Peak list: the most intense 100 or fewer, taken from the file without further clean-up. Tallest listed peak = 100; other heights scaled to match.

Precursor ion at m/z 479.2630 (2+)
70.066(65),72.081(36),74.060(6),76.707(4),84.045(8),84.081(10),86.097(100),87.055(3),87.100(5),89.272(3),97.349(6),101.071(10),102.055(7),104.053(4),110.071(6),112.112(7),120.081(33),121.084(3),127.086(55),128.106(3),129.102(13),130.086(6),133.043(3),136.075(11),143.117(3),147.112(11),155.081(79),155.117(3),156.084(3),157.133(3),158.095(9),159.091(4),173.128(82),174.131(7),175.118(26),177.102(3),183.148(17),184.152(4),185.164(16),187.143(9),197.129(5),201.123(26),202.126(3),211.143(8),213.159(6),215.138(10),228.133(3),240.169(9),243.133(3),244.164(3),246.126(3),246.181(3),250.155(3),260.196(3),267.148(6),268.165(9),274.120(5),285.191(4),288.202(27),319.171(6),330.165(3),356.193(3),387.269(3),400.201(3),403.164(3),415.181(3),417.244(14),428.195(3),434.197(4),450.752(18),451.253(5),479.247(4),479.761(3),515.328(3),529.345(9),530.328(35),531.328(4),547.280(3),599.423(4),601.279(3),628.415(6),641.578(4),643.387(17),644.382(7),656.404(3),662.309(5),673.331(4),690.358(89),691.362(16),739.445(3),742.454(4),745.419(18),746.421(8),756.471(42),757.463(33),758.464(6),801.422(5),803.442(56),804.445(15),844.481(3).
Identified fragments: y1 at 175.12, y2 at 288.20, y3 at 417.24, y4 at 530.33, y5 at 690.36, y6 at 803.44, y7^2 at 450.75, b2 at 155.08, b3 at 268.17, b4 at 428.20, y5-NH3 at 673.33, b3-H2O at 250.16, a2 at 127.09, a3 at 240.17, a4 at 400.20, internal PL-CO at 183.15, internal PL at 211.14, internal LE-CO at 215.14, internal LE at 243.13, internal LC[Carbamidomethyl]-CO at 246.13, internal LC[Carbamidomethyl] at 274.12, internal C[Carbamidomethyl]LE at 403.16, imm. P at 70.07, imm. E-H2O at 84.05, imm. L/I at 86.10, imm. E at 102.06, imm. C(cam) at 133.04, imm. L/I iso1 at 87.10, b2 iso1 at 156.08, internal PL-CO iso1 at 184.15, y7^2 iso1 at 451.25, y4 iso1 at 531.33, y5 iso1 at 691.36, y6 iso1 at 804.45
Best candidate: GPLC[Carbamidomethyl]LELR
Confidence: 0.99
Backbone bonds with an ion: 7 of 7
Stretches of unproven order: none

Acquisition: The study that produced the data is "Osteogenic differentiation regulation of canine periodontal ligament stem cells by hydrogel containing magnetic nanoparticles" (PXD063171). Material from Canis lupus lupus was analysed. The study tests whether an injectable silk fibroin hydrogel containing magnetic nanohydroxyapatite and/or osteogenic growth peptide promotes osteogenic differentiation of canine periodontal ligament stem cells. Proteomics of cells cultured with the different hydrogel formulations was used to identify the signalling pathways involved. Sample conditions: material: periodontal ligament stem cells. Protease for the digest: trypsin. Acquisition instrument: Q Exactive.